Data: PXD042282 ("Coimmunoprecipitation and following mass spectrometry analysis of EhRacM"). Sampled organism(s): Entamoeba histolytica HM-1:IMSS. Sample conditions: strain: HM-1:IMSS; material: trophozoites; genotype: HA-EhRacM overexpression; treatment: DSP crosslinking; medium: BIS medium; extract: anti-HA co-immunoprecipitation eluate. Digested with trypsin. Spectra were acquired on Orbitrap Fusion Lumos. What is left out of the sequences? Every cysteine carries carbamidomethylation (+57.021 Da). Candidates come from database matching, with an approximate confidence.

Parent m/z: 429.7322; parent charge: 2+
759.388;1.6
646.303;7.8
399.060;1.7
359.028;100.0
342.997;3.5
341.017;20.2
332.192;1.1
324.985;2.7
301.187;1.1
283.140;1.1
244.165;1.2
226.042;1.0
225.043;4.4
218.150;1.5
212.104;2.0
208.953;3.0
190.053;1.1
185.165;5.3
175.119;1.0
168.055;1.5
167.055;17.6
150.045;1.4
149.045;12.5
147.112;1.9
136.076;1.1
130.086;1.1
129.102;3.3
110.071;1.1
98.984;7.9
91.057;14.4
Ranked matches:
1. VISEEGPK | 90%
Modifications: none | Formula: C37H63N9O14 | Matched intensity: 10% | Protein's organism: Entamoeba histolytica | Order taken from the database: S3-E5
Fragment annotation:
147.11  y1
244.17  y2
301.19  y3
646.30  y6
759.39  y7
129.10  y1-H2O
130.09  y1-NH3
185.17  a2